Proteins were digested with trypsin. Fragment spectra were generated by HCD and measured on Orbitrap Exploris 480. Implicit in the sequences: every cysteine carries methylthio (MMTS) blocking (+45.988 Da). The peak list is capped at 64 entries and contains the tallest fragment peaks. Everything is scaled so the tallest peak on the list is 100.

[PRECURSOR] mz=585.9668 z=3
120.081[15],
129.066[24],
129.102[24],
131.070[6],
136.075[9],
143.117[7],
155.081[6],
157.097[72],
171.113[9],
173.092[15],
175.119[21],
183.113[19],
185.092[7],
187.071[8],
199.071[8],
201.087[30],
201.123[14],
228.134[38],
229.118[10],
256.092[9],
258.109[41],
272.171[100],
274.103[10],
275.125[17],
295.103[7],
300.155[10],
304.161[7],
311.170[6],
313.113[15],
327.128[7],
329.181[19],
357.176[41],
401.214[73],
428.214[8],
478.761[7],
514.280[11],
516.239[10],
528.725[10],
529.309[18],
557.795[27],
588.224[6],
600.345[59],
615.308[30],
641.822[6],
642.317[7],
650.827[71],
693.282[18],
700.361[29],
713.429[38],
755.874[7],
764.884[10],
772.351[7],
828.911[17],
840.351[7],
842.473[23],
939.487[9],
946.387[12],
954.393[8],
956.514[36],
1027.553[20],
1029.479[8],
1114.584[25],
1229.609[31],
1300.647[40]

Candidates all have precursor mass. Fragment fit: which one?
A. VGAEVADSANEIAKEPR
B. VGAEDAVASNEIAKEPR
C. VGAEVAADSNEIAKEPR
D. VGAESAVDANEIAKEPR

Choice A, VGAEVADSANEIAKEPR.

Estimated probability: 0.99
Matched peaks: y2 at 272.171 | y3 at 401.214 | b2 at 157.097 | y12++ at 650.827 | y5 at 600.345 | int. GAE at 258.109 | b4 at 357.176 | y12 at 1300.647 | y6 at 713.429 | b3 at 228.134 | y8 at 956.514 | y11 at 1229.609 | int. AE at 201.087 | y11++ at 615.308 | y13++ at 700.361 | y10++ at 557.795 | y10 at 1114.584 | int. GA at 129.066 | a2 at 129.102 | y7 at 842.473 | y1 at 175.119 | y9 at 1027.553 | a4 at 329.181 | y4 at 529.309 | y16++ at 828.911 | int. AE-CO at 173.092 | int. EV-CO at 201.123 | y9++ at 514.280 | int. EV at 229.118 | int. AEV at 300.155 | y14++ at 764.884 | int. ADS at 274.103 | y8-NH3 at 939.487 | int. VA at 171.113 | int. ADS-H2O at 256.092 | int. ANEI at 428.214 | int. AD at 187.071 | y14-H2O++ at 755.874 | y8++ at 478.761 | int. VA-CO at 143.117 | y12-H2O++ at 641.822